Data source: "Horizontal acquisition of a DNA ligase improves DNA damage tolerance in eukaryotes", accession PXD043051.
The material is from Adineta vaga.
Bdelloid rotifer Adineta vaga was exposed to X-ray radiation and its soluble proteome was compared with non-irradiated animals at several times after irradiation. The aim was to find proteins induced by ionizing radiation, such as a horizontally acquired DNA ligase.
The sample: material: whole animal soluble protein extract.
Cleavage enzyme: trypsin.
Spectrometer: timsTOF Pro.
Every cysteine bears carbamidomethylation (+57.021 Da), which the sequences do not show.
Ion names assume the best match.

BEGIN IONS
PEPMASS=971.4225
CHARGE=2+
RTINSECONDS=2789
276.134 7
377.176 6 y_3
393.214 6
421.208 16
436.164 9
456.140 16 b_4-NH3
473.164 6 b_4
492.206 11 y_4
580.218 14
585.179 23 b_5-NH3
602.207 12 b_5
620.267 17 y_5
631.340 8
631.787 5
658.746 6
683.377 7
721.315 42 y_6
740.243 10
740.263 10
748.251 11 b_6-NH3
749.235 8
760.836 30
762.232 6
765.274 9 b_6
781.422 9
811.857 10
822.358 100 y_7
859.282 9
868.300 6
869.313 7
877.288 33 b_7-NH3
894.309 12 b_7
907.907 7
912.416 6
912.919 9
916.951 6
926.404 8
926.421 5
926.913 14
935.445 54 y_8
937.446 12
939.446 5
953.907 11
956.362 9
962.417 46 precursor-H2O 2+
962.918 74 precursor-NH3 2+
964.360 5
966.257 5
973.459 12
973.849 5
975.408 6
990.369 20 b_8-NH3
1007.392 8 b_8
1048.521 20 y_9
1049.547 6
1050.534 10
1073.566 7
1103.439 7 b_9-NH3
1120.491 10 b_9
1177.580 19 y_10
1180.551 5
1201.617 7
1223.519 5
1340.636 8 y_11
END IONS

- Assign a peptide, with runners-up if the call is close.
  {"QNDDEYELITTQDSDR": "99%"}